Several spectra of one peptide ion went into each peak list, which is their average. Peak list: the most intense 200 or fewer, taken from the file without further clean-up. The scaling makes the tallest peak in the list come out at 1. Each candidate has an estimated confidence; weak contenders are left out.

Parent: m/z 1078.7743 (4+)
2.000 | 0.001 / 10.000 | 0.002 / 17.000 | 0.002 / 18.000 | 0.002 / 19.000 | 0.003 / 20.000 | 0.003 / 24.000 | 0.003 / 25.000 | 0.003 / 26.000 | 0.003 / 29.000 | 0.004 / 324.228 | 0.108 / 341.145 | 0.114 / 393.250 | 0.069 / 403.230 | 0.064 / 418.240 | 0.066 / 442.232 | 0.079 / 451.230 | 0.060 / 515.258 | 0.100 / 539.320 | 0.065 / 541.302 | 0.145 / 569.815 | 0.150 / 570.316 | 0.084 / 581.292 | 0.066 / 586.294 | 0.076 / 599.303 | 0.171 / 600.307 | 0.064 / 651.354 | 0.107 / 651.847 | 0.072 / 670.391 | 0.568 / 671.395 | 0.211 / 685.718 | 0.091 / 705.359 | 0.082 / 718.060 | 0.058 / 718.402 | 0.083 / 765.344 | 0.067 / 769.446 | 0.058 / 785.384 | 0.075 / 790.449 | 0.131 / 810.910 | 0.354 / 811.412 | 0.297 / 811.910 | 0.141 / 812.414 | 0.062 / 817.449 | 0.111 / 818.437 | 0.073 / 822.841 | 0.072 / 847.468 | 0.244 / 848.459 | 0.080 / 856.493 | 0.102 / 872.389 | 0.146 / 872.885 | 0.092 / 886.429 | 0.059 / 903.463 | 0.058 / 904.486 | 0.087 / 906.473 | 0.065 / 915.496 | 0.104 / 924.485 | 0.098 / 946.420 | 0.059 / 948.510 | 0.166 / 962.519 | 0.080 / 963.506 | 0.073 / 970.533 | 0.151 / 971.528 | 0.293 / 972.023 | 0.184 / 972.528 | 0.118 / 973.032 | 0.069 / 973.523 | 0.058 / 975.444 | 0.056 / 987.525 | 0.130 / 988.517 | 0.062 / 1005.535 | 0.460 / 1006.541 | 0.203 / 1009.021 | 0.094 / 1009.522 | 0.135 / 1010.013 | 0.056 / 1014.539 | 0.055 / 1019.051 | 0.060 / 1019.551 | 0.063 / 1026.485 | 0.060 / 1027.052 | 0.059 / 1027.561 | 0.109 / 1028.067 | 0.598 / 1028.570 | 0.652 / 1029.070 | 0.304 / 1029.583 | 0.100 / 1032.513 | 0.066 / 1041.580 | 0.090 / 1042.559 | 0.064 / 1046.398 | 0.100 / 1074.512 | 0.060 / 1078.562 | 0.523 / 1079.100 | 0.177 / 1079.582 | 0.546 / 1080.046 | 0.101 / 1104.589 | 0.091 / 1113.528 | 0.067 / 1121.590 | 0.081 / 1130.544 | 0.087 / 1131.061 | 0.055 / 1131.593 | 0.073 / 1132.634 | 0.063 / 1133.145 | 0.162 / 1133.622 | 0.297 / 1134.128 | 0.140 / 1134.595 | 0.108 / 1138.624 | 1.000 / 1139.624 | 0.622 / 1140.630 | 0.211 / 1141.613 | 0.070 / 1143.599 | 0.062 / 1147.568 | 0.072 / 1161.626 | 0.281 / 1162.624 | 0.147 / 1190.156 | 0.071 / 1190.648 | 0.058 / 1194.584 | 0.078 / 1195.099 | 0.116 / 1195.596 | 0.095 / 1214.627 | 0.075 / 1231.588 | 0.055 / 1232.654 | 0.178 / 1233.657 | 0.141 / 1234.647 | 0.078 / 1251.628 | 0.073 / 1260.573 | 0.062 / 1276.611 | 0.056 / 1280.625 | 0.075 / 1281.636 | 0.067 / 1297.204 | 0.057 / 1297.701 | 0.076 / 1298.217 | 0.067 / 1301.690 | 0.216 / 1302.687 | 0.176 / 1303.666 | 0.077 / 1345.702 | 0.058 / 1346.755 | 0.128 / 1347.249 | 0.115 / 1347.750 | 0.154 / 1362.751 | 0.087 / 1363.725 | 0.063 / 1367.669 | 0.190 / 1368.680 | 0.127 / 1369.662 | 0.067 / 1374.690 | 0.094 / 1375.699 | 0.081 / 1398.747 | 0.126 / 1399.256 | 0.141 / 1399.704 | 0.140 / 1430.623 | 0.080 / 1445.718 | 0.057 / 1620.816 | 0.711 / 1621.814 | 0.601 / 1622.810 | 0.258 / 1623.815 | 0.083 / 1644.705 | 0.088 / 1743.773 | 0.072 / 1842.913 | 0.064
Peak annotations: 403.230 (y3), 670.391 (y6), 769.446 (y7), 856.493 (y8), 970.533 (y9), 1041.580 (y10), 1138.624 (y11), 569.815 (y11^2), 1301.690 (y12), 651.354 (y12^2), 1842.913 (y17), 442.232 (b5), 541.302 (b6), 817.449 (b8), 904.486 (b9), 1147.568 (b11), 1374.690 (b13), 1445.718 (b14), 1121.590 (y11-NH3), 1074.512 (parent-NH3^4), 570.316 (y11^2 M+1), 651.847 (y12^2 M+1), 671.395 (y6 M+1), 1139.624 (y11 M+1), 1140.630 (y11 M+2), 1302.687 (y12 M+1), 1375.699 (b13 M+1)
Peptide: AGIEAVYLSGWQVAADAN(deam)LAASM(ox)YPDQ(deam)SLYPANSVPAVVER
How sure: 60%
Also possible: AGIEAVYLSGWQ(deam)VAADAN(deam)LAASM(ox)YPDQSLYPANSVPAVVER - 30%
The doubt is over which residue is modified.
Protein: Isocitrate lyase (aceA, P0A9G6) | Residues: 83-123 | Taxon: Escherichia coli

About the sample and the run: Species: Escherichia coli. Fragmentation technique: HCD.